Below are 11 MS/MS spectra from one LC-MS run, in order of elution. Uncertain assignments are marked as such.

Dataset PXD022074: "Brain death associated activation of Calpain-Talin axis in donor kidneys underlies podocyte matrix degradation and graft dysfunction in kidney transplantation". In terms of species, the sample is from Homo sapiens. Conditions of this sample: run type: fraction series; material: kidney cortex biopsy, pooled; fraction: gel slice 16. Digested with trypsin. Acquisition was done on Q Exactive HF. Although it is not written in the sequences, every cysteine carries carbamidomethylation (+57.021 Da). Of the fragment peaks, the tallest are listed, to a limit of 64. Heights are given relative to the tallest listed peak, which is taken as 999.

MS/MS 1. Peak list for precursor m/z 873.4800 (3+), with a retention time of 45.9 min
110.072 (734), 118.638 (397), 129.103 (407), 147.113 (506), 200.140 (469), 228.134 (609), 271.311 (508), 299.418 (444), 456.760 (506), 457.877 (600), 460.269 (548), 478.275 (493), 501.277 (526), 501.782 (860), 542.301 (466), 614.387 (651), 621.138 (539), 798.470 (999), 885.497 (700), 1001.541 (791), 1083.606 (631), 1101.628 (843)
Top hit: QVIHPNQIAVVQEQFSPSPEKIK as its M+2 isotope, probability 85%
Chemical formula: C118H190N32O35
Bond coverage: 7 of 22
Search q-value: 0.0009
Neutral mass: 2617.418 Da (M+2 peak)
Labelled peaks: 110.07: H immonium; 129.10: y1-H2O+; 147.11: y1+; 200.14: a2+; 228.13: b2+; 456.76: b8-H2O++; 460.27: b4-H2O+; 478.28: b4+; 501.28: b9++; 501.78: b9++ isotope; 542.30: b10-NH3++; 614.39: y5+; 798.47: y7+; 885.50: y8+; 1001.54: b9+; 1083.61: b10-NH3+

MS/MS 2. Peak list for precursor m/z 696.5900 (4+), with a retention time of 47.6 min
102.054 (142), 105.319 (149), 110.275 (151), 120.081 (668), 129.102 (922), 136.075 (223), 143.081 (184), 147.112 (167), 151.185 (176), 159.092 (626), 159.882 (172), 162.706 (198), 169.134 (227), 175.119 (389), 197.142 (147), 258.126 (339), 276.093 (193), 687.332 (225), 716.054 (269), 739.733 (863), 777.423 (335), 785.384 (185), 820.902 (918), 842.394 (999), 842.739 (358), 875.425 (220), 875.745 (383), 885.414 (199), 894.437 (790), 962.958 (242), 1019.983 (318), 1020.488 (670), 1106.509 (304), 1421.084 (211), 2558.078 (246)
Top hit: GTVGDWKNHFTVAQNERFDEIYR as its M+1 isotope, probability 85%
Chemical formula: C124H180N36O38
Bond coverage: 7 of 22
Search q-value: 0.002
Neutral mass: 2782.331 Da (M+1 peak)
Labelled peaks: 102.05: E immonium; 120.08: F immonium; 136.08: Y immonium; 159.09: W immonium; 175.12: y1+; 820.90: y13++; 842.39: y6+; 875.43: y21+++; 894.44: y14++; 962.96: y15++; 1019.98: y16++; 1020.49: y16++ isotope

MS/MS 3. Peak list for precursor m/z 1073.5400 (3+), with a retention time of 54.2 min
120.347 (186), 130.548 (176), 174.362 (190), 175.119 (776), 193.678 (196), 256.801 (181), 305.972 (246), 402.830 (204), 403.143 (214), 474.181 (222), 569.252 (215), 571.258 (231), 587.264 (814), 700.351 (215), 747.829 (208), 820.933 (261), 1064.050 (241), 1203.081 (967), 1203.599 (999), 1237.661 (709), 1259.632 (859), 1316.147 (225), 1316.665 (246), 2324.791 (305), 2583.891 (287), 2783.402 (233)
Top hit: SGEEALIIPPDAVAVDCKDPDDVVPVGQRR as its M+1 isotope, probability 60%
Neutral mass: 3217.598 Da (M+1 peak)
Labelled peaks: 175.12: y1+; 403.14: b4+; 474.18: b5+; 569.25: b6-H2O+; 587.26: b6+; 700.35: b7+; 1203.08: y22++; 1237.66: y11+; 1259.63: y23++

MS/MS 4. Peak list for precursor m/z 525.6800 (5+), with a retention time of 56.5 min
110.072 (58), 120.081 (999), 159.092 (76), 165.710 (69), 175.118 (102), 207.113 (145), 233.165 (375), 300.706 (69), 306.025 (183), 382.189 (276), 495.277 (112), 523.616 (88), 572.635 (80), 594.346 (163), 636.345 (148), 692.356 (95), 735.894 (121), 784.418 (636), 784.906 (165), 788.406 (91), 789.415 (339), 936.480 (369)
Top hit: LMHLVVESFPSYRDVTLFEGKR as its M+1 isotope, probability 90%
Chemical formula: C120H187N31O33S
Bond coverage: 7 of 21
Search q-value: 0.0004
Neutral mass: 2623.364 Da (M+1 peak)
Labelled peaks: 110.07: H immonium; 120.08: F immonium; 175.12: y1+; 382.19: b3+; 495.28: b4+; 594.35: b5+; 636.35: y5+; 735.89: y12++; 784.42: y13++

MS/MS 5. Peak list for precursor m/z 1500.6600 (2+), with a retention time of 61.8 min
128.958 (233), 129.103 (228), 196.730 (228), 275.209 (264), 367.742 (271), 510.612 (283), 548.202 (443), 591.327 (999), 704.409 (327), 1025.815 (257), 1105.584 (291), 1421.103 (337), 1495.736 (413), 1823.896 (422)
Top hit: ASPDGYDCYFDNVGGEFSNTVIGQMKK as its M+1 isotope, probability 80%; or ASPDGYDCYFDN[Deamidated]VGGEFSNTVIGQMKK, probability 5%
Neutral mass: 2999.305 Da (M+1 peak)
Labelled peaks (best match): 129.10: y1-H2O+; 275.21: y2+; 591.33: y5+; 704.41: y6+; 1105.58: y10+; 1421.10: y25++; 1495.74: y14+; 1823.90: y17+

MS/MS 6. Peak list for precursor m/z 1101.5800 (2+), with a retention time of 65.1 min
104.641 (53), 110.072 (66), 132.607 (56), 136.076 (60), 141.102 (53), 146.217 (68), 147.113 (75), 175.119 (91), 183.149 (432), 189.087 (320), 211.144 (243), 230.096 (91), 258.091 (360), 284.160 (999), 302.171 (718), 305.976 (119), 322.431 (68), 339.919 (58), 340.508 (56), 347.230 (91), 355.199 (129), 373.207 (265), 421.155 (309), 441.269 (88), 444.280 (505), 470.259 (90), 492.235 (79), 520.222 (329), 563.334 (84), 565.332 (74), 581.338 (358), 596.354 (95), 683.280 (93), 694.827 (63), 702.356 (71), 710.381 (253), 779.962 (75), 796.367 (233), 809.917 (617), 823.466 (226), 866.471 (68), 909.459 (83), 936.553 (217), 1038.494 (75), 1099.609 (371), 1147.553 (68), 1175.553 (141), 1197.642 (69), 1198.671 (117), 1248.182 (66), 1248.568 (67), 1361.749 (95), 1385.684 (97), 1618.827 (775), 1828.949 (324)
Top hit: TSLAPLPCYVYLIEHPSLK as its M+1 isotope, probability 99%
Chemical formula: C103H161N23O28S
Bond coverage: 15 of 18
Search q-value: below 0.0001
Neutral mass: 2201.145 Da (M+1 peak)
Labelled peaks: 110.07: H immonium; 136.08: Y immonium; 147.11: y1+; 183.15: internal-PL-CO; 189.09: b2+; 211.14: internal-PL; 230.10: internal-PC-CO; 258.09: internal-PC; 284.16: b3-H2O+; 302.17: b3+; 347.23: y3+; 355.20: b4-H2O+; 373.21: b4+; 421.16: internal-PCY; 444.28: y4+; 470.26: b5+; 520.22: internal-PCYV; 563.33: y5-H2O+; 565.33: b6-H2O+; 581.34: y5+; 710.38: y6+; 796.37: internal-PCYVYL; 809.92: y13++; 823.47: y7+; 866.47: y14++; 936.55: y8+; 1099.61: y9+; 1198.67: y10+; 1361.75: y11+; 1618.83: y13+; 1828.95: y15+

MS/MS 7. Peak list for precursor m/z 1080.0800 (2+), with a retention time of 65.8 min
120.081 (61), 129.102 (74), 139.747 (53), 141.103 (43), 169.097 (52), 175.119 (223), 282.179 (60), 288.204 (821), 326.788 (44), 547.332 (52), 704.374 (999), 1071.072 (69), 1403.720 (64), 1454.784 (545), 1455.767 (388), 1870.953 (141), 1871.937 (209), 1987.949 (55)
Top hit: APLVCLPVFVSRDPGFDLR as its M+1 isotope, probability 90%
Chemical formula: C99H156N26O26S
Bond coverage: 5 of 18
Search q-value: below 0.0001
Neutral mass: 2158.145 Da (M+1 peak)
Labelled peaks: 120.08: F immonium; 141.10: a2+; 169.10: b2+; 175.12: y1+; 282.18: b3+; 288.20: y2+; 704.37: y6+; 1071.07: precursor-NH3++; 1454.78: b13+; 1870.95: b17+

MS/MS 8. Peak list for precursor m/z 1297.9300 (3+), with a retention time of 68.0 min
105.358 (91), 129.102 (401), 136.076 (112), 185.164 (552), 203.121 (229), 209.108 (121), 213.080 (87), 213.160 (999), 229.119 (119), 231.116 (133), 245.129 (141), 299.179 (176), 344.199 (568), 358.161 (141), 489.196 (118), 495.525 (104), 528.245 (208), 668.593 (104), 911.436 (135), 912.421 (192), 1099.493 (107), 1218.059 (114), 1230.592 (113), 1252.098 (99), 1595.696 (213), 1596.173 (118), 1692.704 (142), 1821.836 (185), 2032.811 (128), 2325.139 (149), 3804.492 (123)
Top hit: VLMVEEPSM[Oxidation]NLEWLYGCPPPYHTFEEPVYMKS as its M+3 isotope, probability 40%; or VLMVEEPSMNLEW[Oxidation]LYGCPPPYHTFEEPVYMKS as its M+3 isotope, probability 10%; or VLMVEEPSM[Oxidation]N[Deamidated]LEWLYGCPPPYHTFEEPVYMKS as its M+2 isotope, probability 10%
Neutral mass: 3890.768 Da (M+3 peak)
Labelled peaks (best match): 136.08: Y immonium; 185.16: a2+; 203.12: internal-MV-CO; 213.16: b2+; 229.12: internal-VE; 231.12: internal-MV; 245.13: internal-LM; 344.20: b3+; 358.16: internal-VEE; 528.25: y4+; 911.44: y15++; 1230.59: y10+; 1821.84: y15+

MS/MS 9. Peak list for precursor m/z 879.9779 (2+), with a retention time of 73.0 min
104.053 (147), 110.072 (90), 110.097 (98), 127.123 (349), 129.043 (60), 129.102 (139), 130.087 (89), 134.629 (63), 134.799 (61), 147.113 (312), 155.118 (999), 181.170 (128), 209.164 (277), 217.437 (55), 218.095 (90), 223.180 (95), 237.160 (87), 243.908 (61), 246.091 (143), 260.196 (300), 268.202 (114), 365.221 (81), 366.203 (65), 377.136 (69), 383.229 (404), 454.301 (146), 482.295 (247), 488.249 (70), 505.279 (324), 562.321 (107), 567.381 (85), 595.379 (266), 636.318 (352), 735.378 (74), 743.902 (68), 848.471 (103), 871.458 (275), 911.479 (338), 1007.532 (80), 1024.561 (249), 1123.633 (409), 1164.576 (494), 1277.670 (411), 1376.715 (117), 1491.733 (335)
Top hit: [Delta:H(2)C(2)]-KLDVLSNDLVMNMLK, probability 90%
Bond coverage: 11 of 14
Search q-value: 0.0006
Neutral mass: 1757.941 Da
Labelled peaks: 104.05: M immonium; 127.12: a1+; 129.10: y1-H2O+; 130.09: y1-NH3+; 147.11: y1+; 155.12: b1+; 218.10: internal-MN-CO; 246.09: internal-MN; 260.20: y2+; 268.20: b2+; 365.22: b3-H2O+; 366.20: b3-NH3+; 383.23: b3+; 454.30: a4+; 482.30: b4+; 488.25: y4-NH3+; 505.28: y4+; 562.32: b10++; 567.38: a5+; 595.38: b5+; 636.32: y5+; 735.38: y6+; 848.47: y7+; 871.46: precursor-NH3++; 911.48: b8+; 1007.53: b9-NH3+; 1024.56: b9+; 1123.63: b10+; 1164.58: y10+; 1277.67: y11+; 1376.72: y12+; 1491.73: y13+

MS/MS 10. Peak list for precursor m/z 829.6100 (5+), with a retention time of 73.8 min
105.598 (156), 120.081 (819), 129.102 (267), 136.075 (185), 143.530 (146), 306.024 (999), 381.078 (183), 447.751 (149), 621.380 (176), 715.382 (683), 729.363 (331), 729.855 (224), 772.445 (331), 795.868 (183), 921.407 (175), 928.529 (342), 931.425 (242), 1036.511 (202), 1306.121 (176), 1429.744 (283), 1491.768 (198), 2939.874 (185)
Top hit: DTFKGMN[Deamidated]ALHVLEMSANPLDNNGIEPGAFEGVTVFHIR as its M+2 isotope, probability 40%; or DTFKGMNALHVLEMSANPLDNNGIEPGAFEGVTVFHIR as its M+3 isotope, probability 10%; or DTFKGMNALHVLEMSAN[Deamidated]PLDNNGIEPGAFEGVTVFHIR as its M+2 isotope, probability 5%
Neutral mass: 4143.014 Da (M+2 peak)
Labelled peaks (best match): 120.08: F immonium; 715.38: y13++; 729.36: b13++; 772.45: y6+; 928.53: y8+; 1036.51: y19++; 1429.74: y13+

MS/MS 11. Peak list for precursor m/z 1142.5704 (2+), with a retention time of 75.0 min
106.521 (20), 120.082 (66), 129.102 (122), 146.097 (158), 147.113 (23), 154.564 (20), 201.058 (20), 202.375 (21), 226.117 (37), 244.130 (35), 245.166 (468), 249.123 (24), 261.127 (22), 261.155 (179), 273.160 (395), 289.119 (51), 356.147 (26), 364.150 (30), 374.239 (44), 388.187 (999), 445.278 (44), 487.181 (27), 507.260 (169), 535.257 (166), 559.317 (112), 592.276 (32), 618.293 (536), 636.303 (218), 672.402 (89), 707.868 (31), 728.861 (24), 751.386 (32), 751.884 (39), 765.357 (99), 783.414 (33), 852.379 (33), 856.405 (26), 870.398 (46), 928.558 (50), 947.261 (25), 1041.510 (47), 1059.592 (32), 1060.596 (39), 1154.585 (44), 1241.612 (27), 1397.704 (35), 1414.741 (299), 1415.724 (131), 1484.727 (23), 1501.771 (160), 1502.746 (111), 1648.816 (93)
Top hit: [Delta:H(2)C(2)]-VFDFTFSPEEMKQLNALNK, probability 90%
Bond coverage: 14 of 18
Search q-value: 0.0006
Neutral mass: 2283.126 Da
Labelled peaks: 120.08: F immonium; 129.10: y1-H2O+; 147.11: y1+; 244.13: y2-NH3+; 245.17: a2+; 249.12: internal-FT; 261.16: y2+; 273.16: b2+; 356.15: internal-PEE; 364.15: internal-DFT; 374.24: y3+; 388.19: b3+; 445.28: y4+; 507.26: a4+; 535.26: b4+; 559.32: y5+; 618.29: b5-H2O+; 636.30: b5+; 672.40: y6+; 707.87: y12++; 751.39: y13++; 751.88: y13++ isotope; 765.36: b6-H2O+; 852.38: b7-H2O+; 870.40: b7+; 928.56: y8+; 1059.59: y9+; 1060.60: y9+ isotope; 1397.70: y12-NH3+; 1414.74: y12+; 1484.73: y13-NH3+; 1501.77: y13+; 1648.82: y14+